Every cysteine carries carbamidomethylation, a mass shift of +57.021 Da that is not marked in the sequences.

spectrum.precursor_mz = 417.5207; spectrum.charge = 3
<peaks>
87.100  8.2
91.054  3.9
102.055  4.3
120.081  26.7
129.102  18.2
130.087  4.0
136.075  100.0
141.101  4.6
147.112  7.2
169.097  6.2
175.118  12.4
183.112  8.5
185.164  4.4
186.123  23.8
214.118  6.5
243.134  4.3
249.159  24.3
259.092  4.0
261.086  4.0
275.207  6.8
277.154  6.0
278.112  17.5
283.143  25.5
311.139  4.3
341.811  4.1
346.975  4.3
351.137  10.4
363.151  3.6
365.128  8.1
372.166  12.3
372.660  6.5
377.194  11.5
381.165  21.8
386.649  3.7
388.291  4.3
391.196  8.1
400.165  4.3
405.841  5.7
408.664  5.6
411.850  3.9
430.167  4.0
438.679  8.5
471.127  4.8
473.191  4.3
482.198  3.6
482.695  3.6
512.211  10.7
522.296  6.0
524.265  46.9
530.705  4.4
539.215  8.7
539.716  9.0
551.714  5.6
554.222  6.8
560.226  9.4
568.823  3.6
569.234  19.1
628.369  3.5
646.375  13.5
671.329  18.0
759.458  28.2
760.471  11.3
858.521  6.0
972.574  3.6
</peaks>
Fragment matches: 175.118 -> y1+ | 522.296 -> y4+ | 438.679 -> y7++ | 512.211 -> y8++ | 341.811 -> y8+++ | 569.234 -> y9++ | 430.167 -> y7-NH3++ | 560.226 -> y9-H2O++ | 411.850 -> p-NH3+++ | 120.081 -> imm. F | 136.075 -> imm. Y
Possible peptides:
* LNFDSNALYR and a calcium ion in place of two protons (+37.947 Da), position not fixed by the fragments: possible, 50%
* another sequence or form: possible, 50%
Observed mass: 1249.540 Da

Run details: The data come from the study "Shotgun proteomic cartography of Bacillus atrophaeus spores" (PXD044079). The material is from Bacillus atrophaeus ATCC 9372. Enzymatic digestion was performed using trypsin. Mass spectrometer: Q Exactive HF.